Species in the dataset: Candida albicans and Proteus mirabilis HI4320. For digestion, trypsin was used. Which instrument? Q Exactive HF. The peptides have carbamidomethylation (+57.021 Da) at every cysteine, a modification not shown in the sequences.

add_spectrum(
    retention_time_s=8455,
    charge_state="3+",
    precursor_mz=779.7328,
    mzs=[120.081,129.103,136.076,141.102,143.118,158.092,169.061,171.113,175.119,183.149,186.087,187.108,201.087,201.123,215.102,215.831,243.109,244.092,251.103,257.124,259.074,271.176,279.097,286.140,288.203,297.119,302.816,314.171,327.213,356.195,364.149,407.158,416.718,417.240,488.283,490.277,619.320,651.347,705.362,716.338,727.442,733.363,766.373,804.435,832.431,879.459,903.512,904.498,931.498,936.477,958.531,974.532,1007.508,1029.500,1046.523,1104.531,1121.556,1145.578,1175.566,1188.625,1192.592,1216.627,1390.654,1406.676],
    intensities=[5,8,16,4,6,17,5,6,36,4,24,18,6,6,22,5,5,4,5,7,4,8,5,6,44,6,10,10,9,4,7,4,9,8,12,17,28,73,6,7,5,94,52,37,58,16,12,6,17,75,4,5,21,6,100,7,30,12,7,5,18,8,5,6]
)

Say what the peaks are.
1046.523 (b9); 733.363 (b6); 936.477 (y8); 651.347 (y5); 832.431 (b7); 766.373 (y6); 288.203 (y2); 804.435 (a7); 175.119 (y1); 1121.556 (y10); 619.320 (b5); 186.087 (AN internal); 215.102 (VD internal); 1007.508 (y9); 1192.592 (y11); 187.108 (VD-CO internal); 490.277 (b4); 158.092 (y1-NH3); 931.498 (b8); 136.076 (imm(Y)); 879.459 (y7); 488.283 (y4); 314.171 (VVD internal); 327.213 (b3); 416.718 (b7++); 1216.627 (b11); 417.240 (y3); 271.176 (y2-NH3); 257.124 (ANA internal); 1104.531 (y10-NH3); 716.338 (b6-NH3); 364.149 (AYE internal); 1175.566 (y11-NH3); 1406.676 (y13); 143.118 (VA-CO internal); 705.362 (a6); 1029.500 (b9-NH3); 171.113 (VA internal); 286.140 (DVA internal); 201.087 (AE internal); 120.081 (b2-NH3++); 251.103 (DY-CO internal); 279.097 (DY internal); 243.109 (NAG internal); 244.092 (EN internal); 356.195 (VANA internal); 407.158 (YEN internal)

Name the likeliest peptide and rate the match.
RVAYENVVDVANAGIDYAELR
Estimated confidence: very strong
Close rivals: -

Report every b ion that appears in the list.
b3, b4, b5, b6, b7, b8, b9 and b11.

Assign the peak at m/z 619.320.
The ion b5 accounts for m/z 619.320: the first 5 residues (RVAYE), charge 1+.

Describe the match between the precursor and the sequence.
Calc. m/z 779.7326, error +0.2 ppm.